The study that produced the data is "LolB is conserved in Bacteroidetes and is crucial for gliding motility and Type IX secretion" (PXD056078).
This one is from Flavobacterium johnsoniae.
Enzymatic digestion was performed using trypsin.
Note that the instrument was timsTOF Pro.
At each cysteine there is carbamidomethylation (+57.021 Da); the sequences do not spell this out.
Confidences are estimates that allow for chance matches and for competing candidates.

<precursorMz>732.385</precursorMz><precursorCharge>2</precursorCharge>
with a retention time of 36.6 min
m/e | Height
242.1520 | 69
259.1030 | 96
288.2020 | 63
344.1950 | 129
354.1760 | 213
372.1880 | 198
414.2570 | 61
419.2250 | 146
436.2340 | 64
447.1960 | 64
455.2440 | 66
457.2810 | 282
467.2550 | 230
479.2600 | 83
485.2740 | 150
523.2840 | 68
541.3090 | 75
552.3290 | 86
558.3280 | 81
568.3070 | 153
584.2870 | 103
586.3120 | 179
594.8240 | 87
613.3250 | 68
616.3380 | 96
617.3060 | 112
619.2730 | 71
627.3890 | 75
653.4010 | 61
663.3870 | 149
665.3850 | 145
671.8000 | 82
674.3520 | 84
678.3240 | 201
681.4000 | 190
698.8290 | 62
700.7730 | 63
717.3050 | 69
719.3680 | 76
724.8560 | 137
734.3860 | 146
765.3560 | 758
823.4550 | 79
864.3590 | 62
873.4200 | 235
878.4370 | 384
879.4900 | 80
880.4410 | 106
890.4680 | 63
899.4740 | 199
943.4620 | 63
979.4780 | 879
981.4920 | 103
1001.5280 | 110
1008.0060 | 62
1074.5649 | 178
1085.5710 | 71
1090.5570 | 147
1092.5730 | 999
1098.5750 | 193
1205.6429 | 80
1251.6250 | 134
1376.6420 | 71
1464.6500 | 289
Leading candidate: GGGSILTLSMQGTNK
Match probability: 0.99
PTMs: none; Calculated monoisotopic mass: 1462.7450 Da; Matched intensity: 55%; Protein match: non-specific protein-tyrosine kinase (wzc, A5FN22); Taxon: Flavobacterium johnsoniae
Annotation: 259.1030 -> b_4 | 344.1950 -> y_3-H2O | 354.1760 -> b_5-H2O | 372.1880 -> b_5 | 419.2250 -> y_4 | 467.2550 -> b_6-H2O | 485.2740 -> b_6 | 558.3280 -> a_7 | 568.3070 -> b_7-H2O | 586.3120 -> b_7 | 594.8240 -> y_11-NH3++ | 678.3240 -> y_6 | 681.4000 -> b_8-H2O | 765.3560 -> y_7 | 878.4370 -> y_8 | 899.4740 -> b_10-H2O | 979.4780 -> y_9 | 1074.5649 -> y_10-H2O | 1092.5730 -> y_10 | 1205.6429 -> y_11